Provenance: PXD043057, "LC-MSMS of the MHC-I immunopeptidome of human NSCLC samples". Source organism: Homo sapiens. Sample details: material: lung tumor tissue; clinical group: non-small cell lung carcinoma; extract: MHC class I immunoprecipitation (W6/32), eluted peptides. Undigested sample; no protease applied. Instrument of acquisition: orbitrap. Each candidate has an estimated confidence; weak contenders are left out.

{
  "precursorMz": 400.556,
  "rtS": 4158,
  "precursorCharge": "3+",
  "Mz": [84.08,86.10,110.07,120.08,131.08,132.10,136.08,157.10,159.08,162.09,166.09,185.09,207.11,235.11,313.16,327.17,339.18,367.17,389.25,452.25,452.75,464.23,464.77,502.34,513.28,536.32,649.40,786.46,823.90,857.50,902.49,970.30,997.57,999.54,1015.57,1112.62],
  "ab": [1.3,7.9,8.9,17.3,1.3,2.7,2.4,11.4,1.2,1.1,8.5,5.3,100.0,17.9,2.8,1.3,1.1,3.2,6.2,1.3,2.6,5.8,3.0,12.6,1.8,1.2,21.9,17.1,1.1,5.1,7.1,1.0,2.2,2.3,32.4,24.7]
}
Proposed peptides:
1) SPSAAHFITRL | confident
Formula: C54H86N16O15
Monoisotopic mass: 1198.6459 Da
Cleavages seen: 9 of 10
Protein match: Probable aminopeptidase NPEPL1 (NPEPL1, Q8NDH3)
Precursor neutral mass: 1198.646 Da
Order not fixed by the main ion series: T9-R10
Peak identities: {"immonium L/I": 86.10, "immonium H": 110.07, "immonium F": 120.08, "int. SA-CO": 131.08, "y1": 132.10, "a2": 157.10, "int. SA": 159.08, "b2": 185.09, "int. PSAA": 327.17, "int. SAAH": 367.17, "y3": 389.25, "int. PSAAH": 464.23, "y8^2+": 464.77, "y4": 502.34, "y5": 649.40, "y6": 786.46, "y7": 857.50, "y9-H2O": 997.57, "y9": 1015.57, "y10": 1112.62}